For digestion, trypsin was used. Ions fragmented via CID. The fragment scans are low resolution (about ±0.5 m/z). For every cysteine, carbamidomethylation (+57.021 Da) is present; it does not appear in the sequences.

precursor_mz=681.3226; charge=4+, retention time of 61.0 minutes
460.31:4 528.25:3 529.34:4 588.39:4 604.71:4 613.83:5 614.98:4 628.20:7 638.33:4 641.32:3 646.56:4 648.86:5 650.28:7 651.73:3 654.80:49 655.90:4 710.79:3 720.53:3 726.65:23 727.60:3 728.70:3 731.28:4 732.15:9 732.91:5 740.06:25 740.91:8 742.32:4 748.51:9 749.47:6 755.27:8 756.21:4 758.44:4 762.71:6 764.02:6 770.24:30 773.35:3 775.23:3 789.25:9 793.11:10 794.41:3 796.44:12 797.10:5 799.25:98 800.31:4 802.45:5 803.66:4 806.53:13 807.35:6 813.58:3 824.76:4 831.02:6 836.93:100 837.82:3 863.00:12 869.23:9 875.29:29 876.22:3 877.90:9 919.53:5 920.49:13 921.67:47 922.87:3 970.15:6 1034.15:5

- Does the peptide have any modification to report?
  Nope.

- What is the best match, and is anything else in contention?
  VDISLQKVDIDQCSSDGWFSGTHK
Certainty: 0.99

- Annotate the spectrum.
  y5 at 529.34 | y8 at 919.53 | y14^2 at 806.53 | y15^2 at 863.00 | y16^2 at 920.49 | y20^3 at 770.24 | y21^3 at 799.25 | y22^3 at 836.93 | y23^3 at 875.29 | b5 at 528.25

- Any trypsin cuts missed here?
  1 skipped, after K7.

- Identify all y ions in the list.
  y5, y8, y14, y15, y16, y20, y21, y22 and y23.